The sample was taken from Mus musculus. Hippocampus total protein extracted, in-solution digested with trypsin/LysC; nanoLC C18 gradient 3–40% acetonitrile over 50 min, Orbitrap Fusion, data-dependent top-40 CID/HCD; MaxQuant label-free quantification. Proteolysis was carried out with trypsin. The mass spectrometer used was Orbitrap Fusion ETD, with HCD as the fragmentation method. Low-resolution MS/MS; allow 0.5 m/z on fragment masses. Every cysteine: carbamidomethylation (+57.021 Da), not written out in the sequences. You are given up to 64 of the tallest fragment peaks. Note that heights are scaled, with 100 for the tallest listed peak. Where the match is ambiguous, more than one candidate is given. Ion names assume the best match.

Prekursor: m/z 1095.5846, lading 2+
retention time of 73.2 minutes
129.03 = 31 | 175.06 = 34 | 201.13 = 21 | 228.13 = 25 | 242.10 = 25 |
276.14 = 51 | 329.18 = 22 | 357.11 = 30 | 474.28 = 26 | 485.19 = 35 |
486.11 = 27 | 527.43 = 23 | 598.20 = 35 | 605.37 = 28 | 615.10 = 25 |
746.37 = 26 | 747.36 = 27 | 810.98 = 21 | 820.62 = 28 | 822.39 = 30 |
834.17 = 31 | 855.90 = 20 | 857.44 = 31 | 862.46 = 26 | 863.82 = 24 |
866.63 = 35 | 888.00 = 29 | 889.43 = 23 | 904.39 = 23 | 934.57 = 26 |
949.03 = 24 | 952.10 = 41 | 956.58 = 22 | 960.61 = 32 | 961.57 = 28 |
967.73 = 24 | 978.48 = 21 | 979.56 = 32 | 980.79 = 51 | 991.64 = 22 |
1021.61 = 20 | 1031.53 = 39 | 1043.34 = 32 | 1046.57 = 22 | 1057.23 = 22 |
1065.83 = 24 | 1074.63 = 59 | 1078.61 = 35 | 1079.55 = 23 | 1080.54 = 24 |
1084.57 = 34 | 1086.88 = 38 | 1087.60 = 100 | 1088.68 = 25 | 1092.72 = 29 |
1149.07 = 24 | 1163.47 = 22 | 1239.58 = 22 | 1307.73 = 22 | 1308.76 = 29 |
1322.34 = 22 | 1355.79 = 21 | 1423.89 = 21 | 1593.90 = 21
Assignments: 175.06 y1; 605.37 y5; 862.46 y7; 1307.73 y11; 228.13 b2; 357.11 b3; 485.19 b4; 598.20 b5; 1043.34 b9; 129.03 a1; 329.18 a3; 1086.88 prec-H2O^2
Putative IDs:
* [Carbamyl]-LAEQIATLCATLKEYPAVR - good
Molecular formula: C96H160N26O30S
Precursor error: +1.5 ppm
Bonds covered: 9 of 18
Species: Mus musculus
Precursor neutral mass: 2189.155 Da